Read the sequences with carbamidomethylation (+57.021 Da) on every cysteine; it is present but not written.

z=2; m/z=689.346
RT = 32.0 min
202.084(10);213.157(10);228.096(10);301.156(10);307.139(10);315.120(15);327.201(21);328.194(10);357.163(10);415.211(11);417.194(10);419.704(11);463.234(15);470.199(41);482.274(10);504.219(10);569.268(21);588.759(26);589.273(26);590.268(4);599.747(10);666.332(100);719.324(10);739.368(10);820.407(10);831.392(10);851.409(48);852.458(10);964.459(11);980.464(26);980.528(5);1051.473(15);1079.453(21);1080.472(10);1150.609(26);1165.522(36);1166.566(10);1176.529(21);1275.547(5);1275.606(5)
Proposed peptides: {"LVNAEGQPVYCK": "99%"}
Monoisotopic mass: 1376.6758 Da; Share of listed intensity explained: 47%; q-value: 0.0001; Measured neutral mass: 1376.677 Da; Order not shown by the fragments: L1-V2, G6-Q7, C11-K12
Fragment assignments: y(2) (307.139); y(3) (470.199); y(4) (569.268); y(5) (666.332); y(7) (851.409); y(8) (980.464); y(9) (1051.473); y(10) (1165.522); b(2) (213.157); b(3) (327.201)

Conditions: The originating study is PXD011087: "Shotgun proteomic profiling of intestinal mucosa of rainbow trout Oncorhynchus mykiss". The origin of the sample is Oncorhynchus mykiss. Experimental condition: material: posterior intestinal mucosa; treatment: mock exposure (sterile tryptic soya broth); time: 3 days post exposure; extract: FASP tryptic digest. The proteins had been digested by trypsin. The mass spectrometer used for acquisition was TripleTOF 5600.